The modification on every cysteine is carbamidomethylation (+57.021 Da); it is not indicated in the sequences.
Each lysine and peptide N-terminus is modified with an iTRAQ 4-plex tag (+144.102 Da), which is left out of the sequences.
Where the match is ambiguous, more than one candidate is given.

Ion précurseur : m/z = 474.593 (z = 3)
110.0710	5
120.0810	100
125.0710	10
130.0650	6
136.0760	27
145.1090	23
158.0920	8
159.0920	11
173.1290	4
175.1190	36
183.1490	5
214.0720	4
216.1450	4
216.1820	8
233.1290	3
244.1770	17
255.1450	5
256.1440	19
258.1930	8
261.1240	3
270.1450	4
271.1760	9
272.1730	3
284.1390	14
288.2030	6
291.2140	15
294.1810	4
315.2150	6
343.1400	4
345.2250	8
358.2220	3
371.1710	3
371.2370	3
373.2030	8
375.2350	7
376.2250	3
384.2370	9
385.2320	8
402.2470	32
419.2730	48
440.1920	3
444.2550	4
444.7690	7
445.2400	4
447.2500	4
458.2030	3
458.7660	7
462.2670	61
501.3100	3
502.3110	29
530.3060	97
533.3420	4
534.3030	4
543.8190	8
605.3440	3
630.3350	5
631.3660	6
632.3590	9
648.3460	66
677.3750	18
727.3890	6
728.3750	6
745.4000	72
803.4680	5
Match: VTGQFPWSSLR (confidence 0.99)
Modifications: only the fixed ones | Formula: C63[13C]3H100N17[15N]O17 | Calculated mass: 1420.7585 Da | Bond coverage: 10 of 10 | Taxon: Mus musculus | Residues whose order the peaks leave open: none
Interpreted peaks: F immonium at 120.0810; intact tag at 145.1090; y(1)-NH3 at 158.0920; W immonium at 159.0920; y(1) at 175.1190; a(1) at 216.1820; b(1) at 244.1770; int(PW-CO) at 256.1440; y(2)-NH3 at 271.1760; int(PW) at 284.1390; y(2) at 288.2030; b(2) at 345.2250; int(PWS) at 371.1710; y(6)^2 at 373.2030; y(3) at 375.2350; b(3)-H2O at 384.2370; b(3) at 402.2470; y(4)-H2O at 444.2550; y(4)-NH3 at 445.2400; int(PWSS) at 458.2030; y(4) at 462.2670; a(4) at 502.3110; b(4) at 530.3060; y(5)-H2O at 630.3350; y(5) at 648.3460; b(5) at 677.3750; y(6)-H2O at 727.3890; y(6)-NH3 at 728.3750; y(6) at 745.4000

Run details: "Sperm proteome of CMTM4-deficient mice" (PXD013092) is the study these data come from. Material from Mus musculus was analysed. The digest was prepared with trypsin. These spectra were measured on Q Exactive.